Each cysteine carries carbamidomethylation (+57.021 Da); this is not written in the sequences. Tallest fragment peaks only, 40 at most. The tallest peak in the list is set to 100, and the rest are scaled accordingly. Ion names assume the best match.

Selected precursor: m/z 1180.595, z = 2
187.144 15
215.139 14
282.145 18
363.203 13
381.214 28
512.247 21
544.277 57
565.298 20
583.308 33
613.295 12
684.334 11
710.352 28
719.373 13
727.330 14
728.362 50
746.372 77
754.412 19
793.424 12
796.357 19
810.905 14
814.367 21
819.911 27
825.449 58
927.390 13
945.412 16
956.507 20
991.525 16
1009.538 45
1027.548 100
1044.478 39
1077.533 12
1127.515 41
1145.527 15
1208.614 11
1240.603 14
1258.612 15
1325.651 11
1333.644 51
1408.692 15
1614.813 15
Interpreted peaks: 1333.644 y14+; 1614.813 y17+; 583.308 b6+; 746.372 b7+; 956.507 b9+; 1027.548 b10+; 282.145 b3-H2O+; 565.298 b6-H2O+; 728.362 b7-H2O+; 1009.538 b10-H2O+; 187.144 int(TL-CO); 215.139 int(TL); 381.214 int(PPSV); 512.247 int(PGSAAQ); 544.277 int(PPSVY)
ID: TTPPSVYPLAPGSAAQTNSMVTLG [0.60]
Precursor neutral mass: 2359.175 Da

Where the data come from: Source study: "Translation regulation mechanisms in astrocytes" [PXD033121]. The sample was taken from Mus musculus. Proteins were cut into peptides with trypsin. MS2 spectra: HCD, acquired on Q Exactive HF.